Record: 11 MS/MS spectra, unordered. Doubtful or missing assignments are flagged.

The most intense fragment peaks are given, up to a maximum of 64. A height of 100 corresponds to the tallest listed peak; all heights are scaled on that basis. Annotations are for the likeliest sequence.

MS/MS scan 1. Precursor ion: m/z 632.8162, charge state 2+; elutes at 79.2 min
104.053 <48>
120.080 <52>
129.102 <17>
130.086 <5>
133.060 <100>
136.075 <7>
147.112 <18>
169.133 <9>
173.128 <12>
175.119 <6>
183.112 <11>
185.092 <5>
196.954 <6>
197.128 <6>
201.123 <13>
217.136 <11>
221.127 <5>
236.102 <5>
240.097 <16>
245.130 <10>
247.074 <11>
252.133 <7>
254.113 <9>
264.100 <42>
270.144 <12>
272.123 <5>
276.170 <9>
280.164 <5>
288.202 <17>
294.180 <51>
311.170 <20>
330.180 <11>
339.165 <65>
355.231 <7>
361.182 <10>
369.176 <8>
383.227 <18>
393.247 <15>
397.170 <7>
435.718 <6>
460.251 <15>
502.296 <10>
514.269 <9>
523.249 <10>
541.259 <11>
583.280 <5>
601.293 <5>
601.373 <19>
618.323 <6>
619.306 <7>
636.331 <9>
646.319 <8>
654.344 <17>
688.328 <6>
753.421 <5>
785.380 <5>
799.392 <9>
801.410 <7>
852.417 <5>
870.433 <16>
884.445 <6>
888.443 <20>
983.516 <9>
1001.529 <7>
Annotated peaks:
- immonium M, 104.053
- immonium F, 120.080
- y1, 133.060
- a2, 173.128
- b2-H2O, 183.112
- internal-PS, 185.092
- b2, 201.123
- internal-LM-CO, 217.136
- internal-LM, 245.130
- y2-NH3, 247.074
- internal-PTA-H2O, 252.133
- internal-PSS-H2O, 254.113
- y2, 264.100
- internal-PTA, 270.144
- internal-PSS, 272.123
- b3-H2O, 330.180
- internal-PSSP, 369.176
- internal-PTAL, 383.227
- b5-H2O, 514.269
- internal-PSSPTA, 541.259
- b6-H2O, 601.293
- b6, 619.306
- y6, 646.319
- b8-H2O, 799.392
- b9-H2O, 870.433
- b9, 888.443
- b10-H2O, 983.516
- b10, 1001.529
Peptide call: VTFPSSPTALMN - 90%
Calculated mass: 1263.6169 Da; Taxon: Vibrio cholerae; Residues whose order the peaks leave open: V1-T2, F3-S6, P7-A9

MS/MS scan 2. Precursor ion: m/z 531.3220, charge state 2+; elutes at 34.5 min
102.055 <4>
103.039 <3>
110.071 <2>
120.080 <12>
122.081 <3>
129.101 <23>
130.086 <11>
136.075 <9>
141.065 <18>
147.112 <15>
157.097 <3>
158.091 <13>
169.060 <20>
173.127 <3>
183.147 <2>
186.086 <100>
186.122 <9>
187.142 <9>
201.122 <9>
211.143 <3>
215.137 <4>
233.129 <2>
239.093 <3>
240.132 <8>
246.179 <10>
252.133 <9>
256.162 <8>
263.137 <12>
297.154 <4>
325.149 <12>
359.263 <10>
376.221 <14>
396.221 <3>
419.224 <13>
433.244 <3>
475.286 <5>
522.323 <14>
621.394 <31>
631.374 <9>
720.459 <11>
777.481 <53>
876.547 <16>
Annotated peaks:
- y1-H2O, 129.101
- y1-NH3, 130.086
- immonium Y, 136.075
- y1, 147.112
- internal-VG, 157.097
- a2, 158.091
- b2-NH3, 169.060
- b2, 186.086
- y2, 246.179
- internal-VGV, 256.162
- internal-VY, 263.137
- b4-NH3, 325.149
- y3, 359.263
- internal-VYL, 376.221
- internal-GVVY, 419.224
- internal-VVYL, 475.286
- y4, 522.323
- y5, 621.394
- y6, 720.459
- y7, 777.481
- y8, 876.547
Peptide call: ANVGVVYLVK - 99%
Calculated mass: 1060.6281 Da; Taxon: Vibrio cholerae; Residues whose order the peaks leave open: A1-N2

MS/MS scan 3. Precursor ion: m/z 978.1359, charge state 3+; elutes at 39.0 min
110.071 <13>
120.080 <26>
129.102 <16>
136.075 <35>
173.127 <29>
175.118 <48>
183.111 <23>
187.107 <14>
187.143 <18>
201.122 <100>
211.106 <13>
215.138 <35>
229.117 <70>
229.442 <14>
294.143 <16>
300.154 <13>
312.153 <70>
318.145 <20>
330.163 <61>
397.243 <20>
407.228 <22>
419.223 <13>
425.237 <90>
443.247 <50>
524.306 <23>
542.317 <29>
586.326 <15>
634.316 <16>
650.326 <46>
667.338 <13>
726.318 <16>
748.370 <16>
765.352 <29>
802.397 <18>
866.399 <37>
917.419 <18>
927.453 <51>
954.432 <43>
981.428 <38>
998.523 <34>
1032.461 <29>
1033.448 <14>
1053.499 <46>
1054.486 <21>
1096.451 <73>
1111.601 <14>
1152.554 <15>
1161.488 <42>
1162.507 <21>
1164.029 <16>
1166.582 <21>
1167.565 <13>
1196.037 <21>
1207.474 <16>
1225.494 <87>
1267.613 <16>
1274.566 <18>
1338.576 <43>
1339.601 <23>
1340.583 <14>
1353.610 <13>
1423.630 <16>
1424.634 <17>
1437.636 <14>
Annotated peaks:
- immonium H, 110.071
- y1, 175.118
- internal-TL-CO, 187.143
- a2, 201.122
- b2-H2O, 211.106
- internal-TL, 215.138
- b2, 229.117
- internal-VAE, 300.154
- b3-H2O, 312.153
- b3, 330.163
- b4-H2O, 425.237
- b4, 443.247
- b5-H2O, 524.306
- b5, 542.317
- y5-CH4SO, 586.326
- b11^2, 634.316
- y5, 650.326
- b13^2, 748.370
- y6, 765.352
- y7-CH4SO, 802.397
- y7, 866.399
- y8, 981.428
- y9, 1096.451
- y10-CH4SO, 1161.488
- y20^2, 1196.037
- y10-H2O, 1207.474
- y10, 1225.494
- y11, 1338.576
- y12, 1437.636
Peptide call: EVTLVAEM[Oxidation]IHQLDVIEDDTDSM[Oxidation]QIR - 99%
Calculated mass: 2931.3842 Da; Taxon: Vibrio cholerae; Residues whose order the peaks leave open: E1-V2, A6-Q11, L12-D13, S21-I24

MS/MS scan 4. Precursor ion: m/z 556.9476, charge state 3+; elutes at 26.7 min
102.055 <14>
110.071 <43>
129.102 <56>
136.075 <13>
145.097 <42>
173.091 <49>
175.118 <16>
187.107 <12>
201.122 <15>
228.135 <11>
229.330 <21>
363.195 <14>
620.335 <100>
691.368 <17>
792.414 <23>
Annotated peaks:
- a2, 145.097
- b2, 173.091
- y1, 175.118
- internal-VS, 187.107
- internal-TV, 201.122
- internal-LN, 228.135
- y3, 363.195
- y6, 620.335
- y7, 691.368
- y8, 792.414
Peptide call: TALNVSGSM[Oxidation]TAGTVTSR - 90%
Calculated mass: 1667.8148 Da; Taxon: Vibrio cholerae; Residues whose order the peaks leave open: T1-A2, L3-M9, G12-V14, T15-S16

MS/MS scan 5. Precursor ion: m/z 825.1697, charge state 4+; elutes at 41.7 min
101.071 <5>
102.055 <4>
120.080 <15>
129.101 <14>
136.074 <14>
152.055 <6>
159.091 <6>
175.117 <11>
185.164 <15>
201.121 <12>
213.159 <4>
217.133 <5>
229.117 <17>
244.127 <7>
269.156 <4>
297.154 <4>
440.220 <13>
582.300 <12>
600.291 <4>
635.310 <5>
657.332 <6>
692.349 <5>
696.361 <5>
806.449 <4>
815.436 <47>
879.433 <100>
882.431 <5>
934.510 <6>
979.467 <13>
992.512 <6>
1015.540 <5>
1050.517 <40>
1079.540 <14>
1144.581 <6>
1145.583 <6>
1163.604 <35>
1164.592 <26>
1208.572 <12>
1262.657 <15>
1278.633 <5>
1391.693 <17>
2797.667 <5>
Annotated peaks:
- immonium E, 102.055
- immonium F, 120.080
- y1, 175.117
- a2, 185.164
- internal-TV, 201.121
- b2, 213.159
- internal-DI, 229.117
- y7^2, 440.220
- b12^2, 582.300
- y5, 635.310
- b14^2, 696.361
- y7-CH4SO, 815.436
- y7, 879.433
- b10, 979.467
- y8, 992.512
- y9-CH4SO, 1015.540
- b11, 1050.517
- y9, 1079.540
- b24-H2O^2, 1144.581
- b12-H2O, 1145.583
- b12, 1163.604
- y10, 1208.572
- b13, 1262.657
- b14, 1391.693
Peptide call: VIAGSEGHDIAIVEVGGTVGDIESLPFM[Oxidation]EAIR - 90%
Calculated mass: 3296.6599 Da; Taxon: Vibrio cholerae; Residues whose order the peaks leave open: V1-I2, A3-I10, V15-I22, P26-F27, M28-I31

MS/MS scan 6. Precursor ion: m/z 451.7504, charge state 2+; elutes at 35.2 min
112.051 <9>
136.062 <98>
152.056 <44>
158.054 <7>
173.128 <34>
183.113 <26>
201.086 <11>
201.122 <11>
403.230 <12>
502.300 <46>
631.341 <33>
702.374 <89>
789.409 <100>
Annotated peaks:
- a2, 173.128
- b2-H2O, 183.113
- internal-AE, 201.086
- b2, 201.122
- y3, 403.230
- y4, 502.300
- y5, 631.341
- y6, 702.374
- y7, 789.409
Peptide call: LSAEVVER - 99%
Calculated mass: 901.4869 Da; Taxon: Vibrio cholerae; Residues whose order the peaks leave open: V6-R8

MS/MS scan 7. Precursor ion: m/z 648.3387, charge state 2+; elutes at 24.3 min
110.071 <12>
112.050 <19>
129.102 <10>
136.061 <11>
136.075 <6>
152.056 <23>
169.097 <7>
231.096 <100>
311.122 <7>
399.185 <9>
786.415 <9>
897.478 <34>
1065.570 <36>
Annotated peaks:
- y1-H2O, 129.102
- immonium Y, 136.075
- b2, 231.096
- y8, 1065.570
Peptide call: TEEYQSVRRK - 60%; alternatively something unlisted - 40%

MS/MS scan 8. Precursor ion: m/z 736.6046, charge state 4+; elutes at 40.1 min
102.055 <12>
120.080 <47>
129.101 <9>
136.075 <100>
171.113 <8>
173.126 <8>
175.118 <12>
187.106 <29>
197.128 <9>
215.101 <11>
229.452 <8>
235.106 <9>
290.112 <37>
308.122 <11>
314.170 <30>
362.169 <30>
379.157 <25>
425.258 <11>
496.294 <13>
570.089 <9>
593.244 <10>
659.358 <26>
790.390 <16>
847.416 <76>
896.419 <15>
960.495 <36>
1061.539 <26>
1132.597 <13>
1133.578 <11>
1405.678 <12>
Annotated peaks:
- immonium E, 102.055
- immonium F, 120.080
- immonium Y, 136.075
- internal-AV, 171.113
- y1, 175.118
- internal-VD-CO, 187.106
- internal-VD, 215.101
- internal-YA, 235.106
- b3-H2O, 290.112
- b3, 308.122
- internal-VDV, 314.170
- internal-VFD, 362.169
- b4, 379.157
- y3, 425.258
- y4, 496.294
- b6, 593.244
- y5, 659.358
- y6, 790.390
- y7, 847.416
- y17^2, 896.419
- y8, 960.495
- y9, 1061.539
- y10, 1132.597
- y13, 1405.678
Peptide call: GSYAVDVVFDVANNSGSEATLGMYAHLR - 90%
Calculated mass: 2942.3869 Da; Taxon: Vibrio cholerae; Residues whose order the peaks leave open: G1-Y3, V5-D6, V7-V11, A12-S15, G16-E18, H26-L27

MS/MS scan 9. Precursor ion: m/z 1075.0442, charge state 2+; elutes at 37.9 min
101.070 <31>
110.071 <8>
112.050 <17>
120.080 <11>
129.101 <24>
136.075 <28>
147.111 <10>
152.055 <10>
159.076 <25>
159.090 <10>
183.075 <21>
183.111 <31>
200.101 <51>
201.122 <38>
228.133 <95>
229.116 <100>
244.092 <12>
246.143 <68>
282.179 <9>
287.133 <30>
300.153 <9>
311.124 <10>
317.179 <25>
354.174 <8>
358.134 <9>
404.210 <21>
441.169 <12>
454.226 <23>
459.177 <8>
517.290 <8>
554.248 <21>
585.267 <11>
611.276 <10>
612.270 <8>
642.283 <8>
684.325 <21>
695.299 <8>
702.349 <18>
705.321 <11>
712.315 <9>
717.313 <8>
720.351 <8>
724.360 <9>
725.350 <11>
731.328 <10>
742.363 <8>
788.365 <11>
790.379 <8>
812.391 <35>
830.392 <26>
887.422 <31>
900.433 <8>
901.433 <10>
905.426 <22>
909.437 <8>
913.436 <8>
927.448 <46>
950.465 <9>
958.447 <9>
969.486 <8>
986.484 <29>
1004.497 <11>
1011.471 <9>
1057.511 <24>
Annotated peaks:
- immonium Q, 101.070
- y2-H2O, 228.133
- y2-NH3, 229.116
- y2, 246.143
- b3-H2O, 282.179
- internal-SAQ, 287.133
- y3-NH3, 300.153
- y3, 317.179
- internal-DQN, 358.134
- y4, 404.210
- internal-DQNT, 459.177
- y5, 517.290
- b7-H2O, 702.349
- b7, 720.351
- b9-H2O, 830.392
- b10-H2O, 887.422
- b10, 905.426
- y9-NH3, 958.447
- b11-H2O, 986.484
- b11, 1004.497
- y10-NH3, 1057.511
Peptide call: VSISTTMGAGVAVDQNTLSAQV - 90%
Calculated mass: 2148.0732 Da; Taxon: Vibrio cholerae; Residues whose order the peaks leave open: V1-M7, G8-G10, A12-T17, Q21-V22

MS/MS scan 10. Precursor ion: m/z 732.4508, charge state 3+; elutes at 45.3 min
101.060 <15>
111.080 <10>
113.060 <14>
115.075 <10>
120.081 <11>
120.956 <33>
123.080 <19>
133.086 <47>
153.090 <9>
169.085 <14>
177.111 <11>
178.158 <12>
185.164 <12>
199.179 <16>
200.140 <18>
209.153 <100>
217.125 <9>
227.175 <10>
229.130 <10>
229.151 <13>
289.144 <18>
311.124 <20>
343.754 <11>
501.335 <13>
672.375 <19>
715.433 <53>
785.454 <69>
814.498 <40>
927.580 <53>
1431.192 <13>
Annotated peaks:
- a2, 199.179
- b2, 227.175
- y4, 501.335
- b6, 672.375
- y6, 715.433
- b7, 785.454
- y7, 814.498
- y8, 927.580
Peptide call: IIVQM[Oxidation]AIIASLVIVVDQILK - 90%
Calculated mass: 2194.3374 Da; Taxon: Vibrio cholerae; Residues whose order the peaks leave open: V3-A6, I8-V12, V15-D16, Q17-K20

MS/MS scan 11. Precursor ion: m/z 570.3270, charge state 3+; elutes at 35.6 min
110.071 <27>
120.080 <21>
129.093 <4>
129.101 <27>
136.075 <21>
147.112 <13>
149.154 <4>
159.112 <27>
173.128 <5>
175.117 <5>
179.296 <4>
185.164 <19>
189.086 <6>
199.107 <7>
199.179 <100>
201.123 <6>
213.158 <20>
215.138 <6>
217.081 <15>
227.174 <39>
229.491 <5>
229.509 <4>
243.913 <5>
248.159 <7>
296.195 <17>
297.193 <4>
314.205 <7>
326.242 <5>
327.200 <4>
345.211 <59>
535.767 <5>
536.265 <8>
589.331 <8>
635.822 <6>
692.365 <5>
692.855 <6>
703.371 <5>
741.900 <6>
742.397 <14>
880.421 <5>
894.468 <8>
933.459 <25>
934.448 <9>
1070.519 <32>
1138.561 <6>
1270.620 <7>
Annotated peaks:
- immonium H, 110.071
- immonium F, 120.080
- y1-H2O, 129.101
- y1, 147.112
- internal-TV-CO, 173.128
- internal-IV-CO, 185.164
- internal-PT, 199.107
- a2, 199.179
- internal-TV, 201.123
- internal-IV, 213.158
- internal-LT, 215.138
- b2, 227.174
- y2, 248.159
- internal-VLT-H2O, 296.195
- internal-VLT, 314.205
- b3, 326.242
- y3-H2O, 327.200
- y3, 345.211
- y9^2, 535.767
- y5, 589.331
- y11^2, 635.822
- y12^2, 692.365
- y6, 703.371
- y13^2, 741.900
- y8, 933.459
- y9, 1070.519
- y11, 1270.620
Peptide call: IIVLTVHTENPFPTK - 99%
Calculated mass: 1707.9560 Da; Taxon: Vibrio cholerae; Residues whose order the peaks leave open: T5-V6, T8-E9, P11-F12

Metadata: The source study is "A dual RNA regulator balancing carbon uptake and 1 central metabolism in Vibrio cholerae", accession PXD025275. Sample species: Vibrio cholerae O1 biovar El Tor str. N16961. Sample conditions: material: cell lysate immunoprecipitate; genotype: wild type with empty vector control; treatment: anti-FLAG pull-down; medium: LB; time: mid-log phase. The proteins had been digested by trypsin. Fragmentation: HCD; instrument: Q Exactive Plus.